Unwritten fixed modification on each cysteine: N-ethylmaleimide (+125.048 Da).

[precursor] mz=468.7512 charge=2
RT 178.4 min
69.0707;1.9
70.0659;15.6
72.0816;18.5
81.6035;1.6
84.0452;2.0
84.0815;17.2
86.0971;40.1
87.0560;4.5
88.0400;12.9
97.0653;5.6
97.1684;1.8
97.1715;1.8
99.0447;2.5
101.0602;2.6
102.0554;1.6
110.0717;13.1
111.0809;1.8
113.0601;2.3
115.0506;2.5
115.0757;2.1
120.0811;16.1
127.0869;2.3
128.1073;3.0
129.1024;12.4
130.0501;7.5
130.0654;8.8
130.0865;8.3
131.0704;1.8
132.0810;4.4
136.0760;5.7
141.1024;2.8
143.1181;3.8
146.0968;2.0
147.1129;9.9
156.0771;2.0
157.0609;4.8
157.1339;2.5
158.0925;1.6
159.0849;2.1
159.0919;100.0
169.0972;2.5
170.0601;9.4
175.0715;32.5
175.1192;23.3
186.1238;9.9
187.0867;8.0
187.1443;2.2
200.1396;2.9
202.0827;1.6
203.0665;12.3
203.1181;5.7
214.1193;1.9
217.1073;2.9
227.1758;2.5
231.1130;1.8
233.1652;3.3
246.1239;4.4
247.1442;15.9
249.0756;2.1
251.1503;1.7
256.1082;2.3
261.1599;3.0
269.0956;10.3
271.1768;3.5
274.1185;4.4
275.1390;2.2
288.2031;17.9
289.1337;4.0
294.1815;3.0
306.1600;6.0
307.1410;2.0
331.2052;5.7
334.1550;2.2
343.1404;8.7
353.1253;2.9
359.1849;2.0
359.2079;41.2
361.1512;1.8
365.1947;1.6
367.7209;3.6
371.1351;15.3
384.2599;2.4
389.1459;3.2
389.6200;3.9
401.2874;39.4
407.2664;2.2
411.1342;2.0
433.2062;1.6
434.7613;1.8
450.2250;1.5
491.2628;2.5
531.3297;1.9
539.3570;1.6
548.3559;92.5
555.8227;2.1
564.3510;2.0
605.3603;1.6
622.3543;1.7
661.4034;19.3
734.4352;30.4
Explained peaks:
  175.1192 y1 +R
  288.2031 y2 +L
  401.2874 y3 +L
  548.3559 y4 +F
  734.4352 y5 +W
  367.7209 y5++
  203.0665 b2 +DS
  389.1459 b3 +W
  158.0925 y1-NH3
  271.1768 y2-NH3
  384.2599 y3-NH3
  531.3297 y4-NH3
  359.2079 y5-NH3++
  371.1351 b3-H2O
  88.0400 a1
  175.0715 a2
  361.1512 a3
  227.1758 internal-LL
  233.1652 internal-FL-CO
  246.1239 internal-SW-CO
  256.1082 internal-SW-H2O
  261.1599 internal-FL
  274.1185 internal-SW
  306.1600 internal-WF-CO
  334.1550 internal-WF
  86.0971 imm L/I
  120.0811 imm F
  159.0919 imm W
Call: DSWFLLR
Chance of being right: 0.99
Chemical formula: C45H65N11O11 | Theoretical neutral mass: 935.4865 Da | Mass error: +1.4 ppm | Intensity explained: 61% | Taxon: Drosophila melanogaster | Neutral mass: 935.488 Da

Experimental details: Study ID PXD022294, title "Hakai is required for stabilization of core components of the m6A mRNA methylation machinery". Sample origin: Drosophila melanogaster. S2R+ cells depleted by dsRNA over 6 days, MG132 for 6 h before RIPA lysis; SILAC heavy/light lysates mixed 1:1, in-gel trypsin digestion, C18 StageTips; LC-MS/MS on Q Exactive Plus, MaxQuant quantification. Recorded for this sample: strain: S2R+; material: cells; genotype: control knockdown (lacZ dsRNA). Cleaved with trypsin. Spectra from Q Exactive Plus, fragmentation method HCD.